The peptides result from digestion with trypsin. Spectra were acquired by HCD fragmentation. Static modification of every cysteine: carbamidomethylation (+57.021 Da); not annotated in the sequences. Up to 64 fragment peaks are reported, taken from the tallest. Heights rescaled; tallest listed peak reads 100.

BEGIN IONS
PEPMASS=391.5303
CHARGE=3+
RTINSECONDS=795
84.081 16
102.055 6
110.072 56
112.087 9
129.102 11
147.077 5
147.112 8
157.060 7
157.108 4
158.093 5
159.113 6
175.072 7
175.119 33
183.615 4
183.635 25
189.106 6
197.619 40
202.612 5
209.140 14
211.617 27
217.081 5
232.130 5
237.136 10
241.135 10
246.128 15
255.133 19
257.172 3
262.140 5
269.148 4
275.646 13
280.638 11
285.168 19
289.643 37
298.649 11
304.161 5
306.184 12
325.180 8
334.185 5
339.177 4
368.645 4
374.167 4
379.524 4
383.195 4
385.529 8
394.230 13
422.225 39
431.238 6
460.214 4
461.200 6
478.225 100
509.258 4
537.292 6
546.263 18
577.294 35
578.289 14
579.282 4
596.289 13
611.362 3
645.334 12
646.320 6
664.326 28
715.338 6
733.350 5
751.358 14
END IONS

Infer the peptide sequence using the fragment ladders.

With m/z 391.5303 and charge 3+, the precursor has a neutral mass of 1171.569 Da.

Take water plus a proton (19.018) as the start and read the y series from the C-terminus:
y1 175.119: +156.101 = R
y2 304.161: +129.042 = E
y4 478.225: +174.064 = tentatively S + S
y5 577.294: +99.069 = V
y6 664.326: +87.032 = S
y7 751.358: +87.032 = S
Whole peptide (MH+) minus the last y ion: 421.22 = an unresolved gap

For the b series, read from the N-terminus and start from a proton (1.007):
b2 285.168: +284.161 = a gap (could be Q + R, in either order)
b3 422.225: +137.057 = H
b4 509.258: +87.033 = S
b5 596.289: +87.031 = S

Result: <284.161>HSSV<174.064>ER, incomplete where a mass is shown.

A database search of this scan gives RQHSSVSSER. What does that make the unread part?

284.161 = RQ (calculated 284.160)
174.064 = SS (calculated 174.064)
Its calculated mass is 1171.569 Da, and the precursor gives 1171.569.

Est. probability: 0.99
Assignments:
102.055  imm E
110.072  imm H
112.087  imm R-NH3
147.077  internal SS-CO
157.060  internal SS-H2O
157.108  y(1)-H2O
158.093  y(1)-NH3
175.072  internal SS
175.119  y(1)
202.612  b(3)-H2O^2
211.617  b(3)^2
217.081  internal SE
246.128  b(4)-H2O^2
255.133  b(4)^2
257.172  a(2)
280.638  y(5)-NH3^2
285.168  b(2)
289.643  b(5)-H2O^2
298.649  b(5)^2
304.161  y(2)
339.177  b(6)-H2O^2
374.167  y(3)-NH3
385.529  precursor-H2O^3
394.230  a(3)
422.225  b(3)
460.214  y(4)-H2O
461.200  y(4)-NH3
478.225  y(4)
509.258  b(4)
577.294  y(5)
596.289  b(5)
646.320  y(6)-H2O
664.326  y(6)
733.350  y(7)-H2O
751.358  y(7)